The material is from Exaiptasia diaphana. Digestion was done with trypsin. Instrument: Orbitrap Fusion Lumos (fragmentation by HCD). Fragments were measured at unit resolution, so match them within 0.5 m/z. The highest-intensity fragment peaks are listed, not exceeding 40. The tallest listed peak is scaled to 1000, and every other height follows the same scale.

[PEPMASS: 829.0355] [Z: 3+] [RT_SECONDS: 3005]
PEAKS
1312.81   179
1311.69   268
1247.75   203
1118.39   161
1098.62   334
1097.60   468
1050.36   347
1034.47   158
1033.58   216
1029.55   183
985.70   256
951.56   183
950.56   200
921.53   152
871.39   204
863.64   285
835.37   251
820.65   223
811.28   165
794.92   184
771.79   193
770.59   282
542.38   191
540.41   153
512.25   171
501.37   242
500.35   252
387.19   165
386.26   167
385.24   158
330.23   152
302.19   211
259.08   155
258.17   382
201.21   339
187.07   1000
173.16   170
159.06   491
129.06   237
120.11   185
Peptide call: DAAEEEDGEVETIFDTM(ox)SPQKK
How sure: near certain
PTMs: oxidation on M17 | Chemical formula: C103H161N25O44S | Precursor error: -0.1 ppm | Bonds covered: 11 of 21 | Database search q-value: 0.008 | Residues the ladder does not order: D1-A2, E6-D7, G8-E9, V10-E11, T12-I13, T16-S18, P19-K22
Identified fragments: 120.11: imm(F), 159.06: a2, 187.07: b2, 258.17: b3, 385.24: y3-H2O, 386.26: y3-NH3, 500.35: y4, 770.59: y13^2, 835.37: y7, 863.64: y15^2, 950.56: y8, 985.70: y17^2, 1050.36: y18^2, 1097.60: y9, 1098.62: y9+i, 1311.69: y11, 1312.81: y11+i